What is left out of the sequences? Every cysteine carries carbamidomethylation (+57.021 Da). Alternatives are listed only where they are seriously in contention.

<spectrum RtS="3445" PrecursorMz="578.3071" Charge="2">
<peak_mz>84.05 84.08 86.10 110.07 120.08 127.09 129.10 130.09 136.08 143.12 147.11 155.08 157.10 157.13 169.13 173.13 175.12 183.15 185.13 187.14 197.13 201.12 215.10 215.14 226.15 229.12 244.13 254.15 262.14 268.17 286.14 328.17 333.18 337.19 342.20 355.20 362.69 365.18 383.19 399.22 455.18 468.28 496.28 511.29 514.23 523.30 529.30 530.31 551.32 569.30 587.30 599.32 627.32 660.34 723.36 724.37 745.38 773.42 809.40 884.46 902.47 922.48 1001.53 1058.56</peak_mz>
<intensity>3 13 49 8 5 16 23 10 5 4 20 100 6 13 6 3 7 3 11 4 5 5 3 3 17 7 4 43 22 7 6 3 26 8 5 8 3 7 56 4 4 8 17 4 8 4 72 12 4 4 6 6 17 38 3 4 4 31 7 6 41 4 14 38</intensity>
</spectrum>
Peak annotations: 147.11 y1 +K, 262.14 y2 +D, 333.18 y3 +A, 529.30 y5 +PV, 660.34 y6 +M, 773.42 y7 +I, 902.47 y8 +E, 1001.53 y9 +V, 1058.56 y10 +G, 155.08 b2 +PG, 254.15 b3 +V, 383.19 b4 +E, 496.28 b5 +I, 627.32 b6 +M, 724.37 b7 +P, 129.10 y1-H2O, 130.09 y1-NH3, 244.13 y2-H2O, 511.29 y5-H2O, 884.46 y8-H2O, 365.18 b4-H2O, 127.09 a2, 226.15 a3, 355.20 a4, 468.28 a5, 599.32 a6, 569.30 precursor-H2O²⁺, 157.10 int. GV, 169.13 int. PV-CO, 197.13 int. PV, 201.12 int. VE-CO, 229.12 int. VE, 268.17 int. PVA, 286.14 int. GVE, 328.17 int. MPV, 342.20 int. VEI, 84.05 imm(E-H2O), 84.08 imm(K-NH3), 86.10 imm(L/I)
Candidate sequences:
  PGVEIMPVADK	confident
Chemical formula: C51H86N12O16S; Backbone bonds with an ion: 10 of 10; Measured neutral mass: 1154.600 Da

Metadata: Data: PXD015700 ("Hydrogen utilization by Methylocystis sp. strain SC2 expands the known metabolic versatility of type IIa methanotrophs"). The sample originates from Methylocystis hydrogenophila. The sample: strain: SC2; material: cells. Digest: trypsin. Instrument of acquisition: Q Exactive.